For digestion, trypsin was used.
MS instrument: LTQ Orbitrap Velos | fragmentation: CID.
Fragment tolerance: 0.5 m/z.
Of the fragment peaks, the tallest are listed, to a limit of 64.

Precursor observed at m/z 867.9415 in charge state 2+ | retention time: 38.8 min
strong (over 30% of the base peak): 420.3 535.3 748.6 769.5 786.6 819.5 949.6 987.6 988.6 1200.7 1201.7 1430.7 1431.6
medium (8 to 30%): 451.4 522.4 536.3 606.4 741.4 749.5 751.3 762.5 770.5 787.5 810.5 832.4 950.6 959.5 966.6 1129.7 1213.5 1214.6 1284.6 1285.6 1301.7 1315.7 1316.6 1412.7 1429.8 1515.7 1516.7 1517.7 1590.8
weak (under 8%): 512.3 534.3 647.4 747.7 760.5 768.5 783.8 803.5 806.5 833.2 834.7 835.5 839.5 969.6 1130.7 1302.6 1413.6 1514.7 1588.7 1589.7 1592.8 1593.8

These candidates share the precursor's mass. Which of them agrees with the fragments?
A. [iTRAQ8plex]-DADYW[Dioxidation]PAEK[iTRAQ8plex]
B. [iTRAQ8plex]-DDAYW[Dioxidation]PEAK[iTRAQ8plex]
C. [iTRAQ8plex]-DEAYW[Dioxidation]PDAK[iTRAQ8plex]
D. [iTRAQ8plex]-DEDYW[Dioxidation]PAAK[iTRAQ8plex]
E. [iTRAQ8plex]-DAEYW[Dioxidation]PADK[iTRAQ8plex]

Answer: B
Matches among the b and y ions: 10 for A, 14 for B, 7 for C, 7 for D and 5 for E.

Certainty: 90%
Identified fragments: [(420.3, "b1+"), (451.4, "y1+"), (522.4, "y2+"), (535.3, "b2+"), (536.3, "b2+ iso1"), (606.4, "b3+"), (741.4, "a4+"), (748.6, "y4+"), (749.5, "y4+ iso1"), (751.3, "b4-H2O+"), (769.5, "b4+"), (770.5, "b4+ iso1"), (959.5, "a5+"), (966.6, "y5+"), (969.6, "b5-H2O+"), (987.6, "b5+"), (988.6, "b5+ iso1"), (1129.7, "y6+"), (1130.7, "y6+ iso1"), (1200.7, "y7+"), (1201.7, "y7+ iso1"), (1213.5, "b7+"), (1214.6, "b7+ iso1"), (1284.6, "b8+"), (1285.6, "b8+ iso1"), (1315.7, "y8+"), (1316.6, "y8+ iso1")]